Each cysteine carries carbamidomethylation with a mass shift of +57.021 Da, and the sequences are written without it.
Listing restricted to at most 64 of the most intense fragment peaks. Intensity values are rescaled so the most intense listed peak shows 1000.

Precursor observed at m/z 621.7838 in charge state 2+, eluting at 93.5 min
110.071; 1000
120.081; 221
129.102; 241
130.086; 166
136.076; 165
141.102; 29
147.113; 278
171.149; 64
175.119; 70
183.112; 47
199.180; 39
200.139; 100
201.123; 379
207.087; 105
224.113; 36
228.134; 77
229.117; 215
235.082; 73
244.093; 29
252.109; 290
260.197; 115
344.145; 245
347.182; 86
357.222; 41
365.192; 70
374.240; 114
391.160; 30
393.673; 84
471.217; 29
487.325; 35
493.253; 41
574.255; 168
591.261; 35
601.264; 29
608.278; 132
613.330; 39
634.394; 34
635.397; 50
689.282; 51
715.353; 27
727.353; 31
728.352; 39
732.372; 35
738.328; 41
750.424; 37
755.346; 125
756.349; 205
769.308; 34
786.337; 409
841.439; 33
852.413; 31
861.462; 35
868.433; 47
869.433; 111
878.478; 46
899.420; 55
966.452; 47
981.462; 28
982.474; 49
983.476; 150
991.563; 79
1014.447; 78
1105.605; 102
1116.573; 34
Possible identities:
#1 DLDLPDMHMR - confident, 99%
Monoisotopic mass: 1241.5533 Da; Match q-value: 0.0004; Protein match: Polyhomeotic-like protein 2 (Phc2, Q9QWH1); Residues whose order the peaks leave open: D1-L2, M7-M9
Fragment assignments: y1 +R 175.12, y4 +MHM 574.26, y5 +D 689.28, y6 +P 786.34, y6(2+) 393.67, y7 +L 899.42, y8 +D 1014.45, b2 +DL 229.12, b3 +D 344.15, y6-17 769.31, a2 201.12, immonium H 110.07
Likely also present: HNLQDFINIK/2 at m/z 621.34, with y1 147.11, b2 252.11, y2 260.20, b3 365.19, y3 374.24, y4 487.33, b4 493.25, b5 608.28, y5 634.39, b6 755.35, b7 868.43, b8 982.47

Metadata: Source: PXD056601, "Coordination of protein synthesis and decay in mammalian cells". Sample: Mus musculus. Protein digestion was performed with trypsin. Spectra were acquired by HCD fragmentation; the instrument was Orbitrap Exploris 480.